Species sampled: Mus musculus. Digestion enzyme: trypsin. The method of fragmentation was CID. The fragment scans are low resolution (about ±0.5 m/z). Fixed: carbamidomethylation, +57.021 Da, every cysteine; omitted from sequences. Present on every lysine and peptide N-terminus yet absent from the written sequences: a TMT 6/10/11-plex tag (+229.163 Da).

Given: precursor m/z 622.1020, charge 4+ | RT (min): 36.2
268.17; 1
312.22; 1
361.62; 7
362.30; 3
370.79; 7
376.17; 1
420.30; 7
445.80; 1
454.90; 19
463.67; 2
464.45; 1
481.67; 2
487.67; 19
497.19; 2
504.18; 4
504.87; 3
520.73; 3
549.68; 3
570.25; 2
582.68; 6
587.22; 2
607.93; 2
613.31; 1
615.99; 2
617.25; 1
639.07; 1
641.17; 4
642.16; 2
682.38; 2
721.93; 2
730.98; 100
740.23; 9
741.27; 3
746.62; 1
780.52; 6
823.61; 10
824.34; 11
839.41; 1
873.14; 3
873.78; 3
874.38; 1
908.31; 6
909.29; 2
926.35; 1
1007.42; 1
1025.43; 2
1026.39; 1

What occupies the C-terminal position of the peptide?
K, lysine.

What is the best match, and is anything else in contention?
NMGAHSVVLDLLQIPYEK - 0.90

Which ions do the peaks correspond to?
370.79 (b5++), 454.90 (b7-H2O++), 463.67 (b7++), 721.93 (y10-H2O++), 730.98 (y10++), 740.23 (b5), 741.27 (b5 iso1), 780.52 (y11++), 908.31 (b7-H2O), 909.29 (b7-H2O iso1), 1025.43 (b8), 1026.39 (b8 iso1)